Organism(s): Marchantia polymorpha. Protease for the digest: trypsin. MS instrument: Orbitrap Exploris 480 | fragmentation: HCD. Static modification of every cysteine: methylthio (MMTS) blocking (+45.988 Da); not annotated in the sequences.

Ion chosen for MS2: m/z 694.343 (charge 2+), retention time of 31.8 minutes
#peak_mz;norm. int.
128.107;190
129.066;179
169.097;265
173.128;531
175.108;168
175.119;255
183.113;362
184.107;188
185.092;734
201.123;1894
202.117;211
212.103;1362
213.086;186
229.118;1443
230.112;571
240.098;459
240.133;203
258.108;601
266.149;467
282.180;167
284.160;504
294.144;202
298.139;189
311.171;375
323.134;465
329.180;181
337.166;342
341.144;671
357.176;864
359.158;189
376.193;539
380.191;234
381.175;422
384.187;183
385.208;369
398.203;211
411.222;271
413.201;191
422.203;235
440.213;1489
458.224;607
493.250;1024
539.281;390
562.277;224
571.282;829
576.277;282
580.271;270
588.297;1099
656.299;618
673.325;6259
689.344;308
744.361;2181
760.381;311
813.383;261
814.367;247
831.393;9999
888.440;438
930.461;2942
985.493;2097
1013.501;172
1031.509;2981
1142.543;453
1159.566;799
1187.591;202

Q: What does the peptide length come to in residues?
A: A total of 13 residues.

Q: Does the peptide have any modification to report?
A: No, nothing to report.

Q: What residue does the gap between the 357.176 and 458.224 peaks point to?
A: The gap comes to 101.048. The residue that fits is threonine (T), residue mass 101.048.

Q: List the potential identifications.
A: VEQTVSAPAENSR [0.99]

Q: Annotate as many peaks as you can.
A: 831.393 [y8]; 673.325 [y6]; 1031.509 [y10]; 930.461 [y9]; 744.361 [y7]; 201.123 [a2]; 440.213 [b4-H2O]; 229.118 [b2]; 212.103 [int QT-H2O]; 357.176 [b3]; 571.282 [y11-H2O++]; 1159.566 [y11]; 656.299 [y6-NH3]; 458.224 [b4]; 258.108 [int EQ]; 230.112 [int QT]; 376.193 [y3]; 240.098 [int EQ-H2O]; 1142.543 [y11-NH3]; 539.281 [b5-H2O]; 337.166 [y6++]; 576.277 [y5]; 169.097 [int AP]; 813.383 [y8-H2O]; 175.119 [y1]; 814.367 [y8-NH3]; 202.117 [int QT-CO]; 240.133 [int APA]; 298.139 [int PAE]; 329.180 [a3]; 1013.501 [y10-H2O]

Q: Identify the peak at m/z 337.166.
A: The ion observed at m/z 337.166 is y6++. It represents the last 6 residues (PAENSR), charge 2+.

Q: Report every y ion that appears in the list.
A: y1, y3, y5, y6, y7, y8, y9, y10 and y11.